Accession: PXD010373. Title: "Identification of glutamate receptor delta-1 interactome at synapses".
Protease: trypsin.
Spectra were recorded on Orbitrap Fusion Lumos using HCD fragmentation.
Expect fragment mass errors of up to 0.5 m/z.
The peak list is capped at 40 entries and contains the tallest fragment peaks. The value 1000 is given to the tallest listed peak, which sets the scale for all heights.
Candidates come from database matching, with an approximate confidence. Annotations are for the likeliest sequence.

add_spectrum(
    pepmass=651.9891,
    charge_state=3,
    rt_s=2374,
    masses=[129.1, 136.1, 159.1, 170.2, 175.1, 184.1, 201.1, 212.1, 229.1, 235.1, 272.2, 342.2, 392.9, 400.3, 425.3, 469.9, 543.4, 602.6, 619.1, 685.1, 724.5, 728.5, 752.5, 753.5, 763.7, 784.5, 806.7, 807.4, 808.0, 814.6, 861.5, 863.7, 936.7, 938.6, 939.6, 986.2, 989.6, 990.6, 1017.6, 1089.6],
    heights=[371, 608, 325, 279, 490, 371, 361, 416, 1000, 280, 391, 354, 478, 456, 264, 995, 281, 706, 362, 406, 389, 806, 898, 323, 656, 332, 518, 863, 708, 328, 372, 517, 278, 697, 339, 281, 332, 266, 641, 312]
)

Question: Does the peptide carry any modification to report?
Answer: None to report.

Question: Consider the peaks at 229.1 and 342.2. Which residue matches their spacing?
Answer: A difference of 113.1 is observed; it matches leucine or isoleucine (L/I), residue mass 113.1.

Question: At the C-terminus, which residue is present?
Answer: Arginine [R].

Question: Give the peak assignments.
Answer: {"175.1": "y1", "272.2": "y2", "400.3": "y3", "861.5": "y7", "1089.6": "y9", "619.1": "y10(2+)", "763.7": "y13(2+)", "807.4": "y14(2+)", "863.7": "y15(2+)", "229.1": "b2", "342.2": "b3", "212.1": "b2-17", "201.1": "a2"}

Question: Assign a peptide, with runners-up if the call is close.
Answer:
* NNLSASMFDLSMKDKPR	very high, 99%

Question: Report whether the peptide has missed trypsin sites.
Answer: Missed after K13; count 1.